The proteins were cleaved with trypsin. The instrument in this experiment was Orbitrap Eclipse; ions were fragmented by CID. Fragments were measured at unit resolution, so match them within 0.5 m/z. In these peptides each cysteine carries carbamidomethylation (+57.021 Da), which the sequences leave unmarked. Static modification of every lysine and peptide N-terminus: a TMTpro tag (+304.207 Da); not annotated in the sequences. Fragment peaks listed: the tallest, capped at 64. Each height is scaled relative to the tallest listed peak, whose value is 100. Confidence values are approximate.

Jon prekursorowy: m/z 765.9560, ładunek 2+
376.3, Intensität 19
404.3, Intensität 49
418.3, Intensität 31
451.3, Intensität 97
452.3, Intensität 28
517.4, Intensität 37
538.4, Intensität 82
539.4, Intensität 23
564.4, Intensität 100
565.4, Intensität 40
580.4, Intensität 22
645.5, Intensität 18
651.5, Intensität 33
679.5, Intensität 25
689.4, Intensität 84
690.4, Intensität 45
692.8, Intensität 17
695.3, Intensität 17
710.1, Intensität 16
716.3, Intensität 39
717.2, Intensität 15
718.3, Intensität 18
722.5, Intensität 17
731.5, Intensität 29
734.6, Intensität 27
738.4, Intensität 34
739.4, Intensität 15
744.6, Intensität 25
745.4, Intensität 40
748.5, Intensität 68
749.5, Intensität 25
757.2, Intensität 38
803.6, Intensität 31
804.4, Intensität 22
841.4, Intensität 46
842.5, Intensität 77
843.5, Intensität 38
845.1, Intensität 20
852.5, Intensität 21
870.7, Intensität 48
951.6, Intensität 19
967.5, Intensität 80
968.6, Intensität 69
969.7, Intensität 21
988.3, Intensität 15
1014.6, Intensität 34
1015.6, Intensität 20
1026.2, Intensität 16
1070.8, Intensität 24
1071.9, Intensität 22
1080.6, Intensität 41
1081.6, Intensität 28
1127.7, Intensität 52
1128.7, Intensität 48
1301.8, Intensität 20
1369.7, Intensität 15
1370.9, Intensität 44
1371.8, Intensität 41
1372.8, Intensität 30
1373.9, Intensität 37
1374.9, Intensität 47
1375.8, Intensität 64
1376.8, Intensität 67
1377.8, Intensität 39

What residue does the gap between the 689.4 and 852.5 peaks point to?
The gap amounts to 163.1; the matching residue is tyrosine (Y) at residue mass 163.1.

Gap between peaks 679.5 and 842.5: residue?
Delta = 163.0; match: tyrosine (Y) (residue mass 163.1).

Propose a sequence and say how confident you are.
VLGDYDIK (confidence 0.99)

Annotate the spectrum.
376.3 [a1], 404.3 [b1], 451.3 [y1], 452.3 [y1 M+1], 517.4 [b2], 564.4 [y2], 565.4 [y2 M+1], 679.5 [y3], 689.4 [b4], 690.4 [b4 M+1], 757.2 [prec-H2O^2], 842.5 [y4], 843.5 [y4 M+1], 852.5 [b5], 967.5 [b6], 1014.6 [y6], 1015.6 [y6 M+1], 1080.6 [b7], 1081.6 [b7 M+1], 1127.7 [y7]

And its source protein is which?
Synapsin-2 (SYN2, Q92777), residues 135 to 142.

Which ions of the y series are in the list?
y1, y2, y3, y4, y6 and y7.

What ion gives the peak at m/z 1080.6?
For m/z 1080.6, the assignment is b7: the first 7 residues (VLGDYDI), charge 1+.

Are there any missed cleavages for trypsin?
No missed cleavages.